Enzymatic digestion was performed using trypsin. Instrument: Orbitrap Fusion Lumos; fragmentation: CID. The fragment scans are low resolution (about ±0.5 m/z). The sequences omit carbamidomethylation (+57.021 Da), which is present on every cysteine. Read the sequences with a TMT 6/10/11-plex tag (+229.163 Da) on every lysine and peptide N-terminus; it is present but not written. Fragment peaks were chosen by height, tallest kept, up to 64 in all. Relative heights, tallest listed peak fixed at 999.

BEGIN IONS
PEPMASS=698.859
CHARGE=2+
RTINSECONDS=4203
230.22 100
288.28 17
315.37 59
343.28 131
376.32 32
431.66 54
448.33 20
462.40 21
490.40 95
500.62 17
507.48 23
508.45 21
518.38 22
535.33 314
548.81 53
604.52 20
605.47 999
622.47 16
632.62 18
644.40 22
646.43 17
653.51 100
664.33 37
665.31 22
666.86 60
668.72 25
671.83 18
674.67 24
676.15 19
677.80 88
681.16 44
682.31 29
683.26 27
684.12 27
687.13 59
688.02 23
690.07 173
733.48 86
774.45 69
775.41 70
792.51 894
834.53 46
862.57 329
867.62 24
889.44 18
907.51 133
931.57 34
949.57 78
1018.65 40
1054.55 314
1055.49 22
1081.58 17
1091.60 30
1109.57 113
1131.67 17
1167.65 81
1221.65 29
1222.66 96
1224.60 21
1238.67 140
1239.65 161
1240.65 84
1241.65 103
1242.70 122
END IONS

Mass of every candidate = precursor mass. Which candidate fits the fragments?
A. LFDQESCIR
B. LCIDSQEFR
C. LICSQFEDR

Select A (LFDQESCIR).

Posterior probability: 99%
Peaks accounted for:
- 605.47: b3
- 792.51: y6
- 862.57: b5
- 535.33: y4
- 1054.55: y8
- 690.07: p-H2O 2+
- 907.51: y7
- 343.28: b1
- 1109.57: b7
- 1222.66: b8
- 490.40: b2
- 733.48: b4
- 949.57: b6
- 775.41: y6-NH3
- 774.45: y6-H2O
- 315.37: a1
- 834.53: a5
- 664.33: y5
- 931.57: b6-H2O
- 1091.60: b7-H2O
- 1055.49: y8 iso1
- 518.38: y4-NH3
- 462.40: a2
- 448.33: y3
- 889.44: y7-H2O
- 288.28: y2
- 646.43: y5-H2O